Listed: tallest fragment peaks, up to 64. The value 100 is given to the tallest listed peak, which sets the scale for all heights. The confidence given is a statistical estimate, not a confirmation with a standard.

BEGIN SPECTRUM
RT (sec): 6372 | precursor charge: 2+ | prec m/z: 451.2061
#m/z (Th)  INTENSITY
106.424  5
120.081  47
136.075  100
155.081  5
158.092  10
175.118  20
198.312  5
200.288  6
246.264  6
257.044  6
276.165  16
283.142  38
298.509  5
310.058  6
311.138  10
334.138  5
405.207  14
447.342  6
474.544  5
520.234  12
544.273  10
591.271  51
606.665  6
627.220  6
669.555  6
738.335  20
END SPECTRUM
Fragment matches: 175.12: y1 | 276.17: y2 | 405.21: y3 | 520.23: y4 | 591.27: y5 | 738.34: y6 | 311.14: b2 | 158.09: y1-NH3 | 283.14: a2 | 334.14: int FAD | 120.08: F immonium | 136.08: Y immonium
Leading candidate: YFADETR
Posterior probability: 0.99
Mods: none
Chemical formula: C40H56N10O14
Monoisotopic mass: 900.3977 Da
Precursor error: -0.1 ppm
Bond coverage: 6 of 6
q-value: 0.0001
Protein: Protein phosphatase PP2A regulatory subunit A (bma-paa-1, A0A0J9XLP4)
Residues: 581-587
Order not fixed by the main ion series: none

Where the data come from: The sample was obtained from Brugia malayi. The sample: material: whole worms; time: adult male; treatment: PNGase F deglycosylation in 18O water; extract: total tryptic peptides (no enrichment). The enzyme used for digestion was trypsin. Spectra from Q Exactive.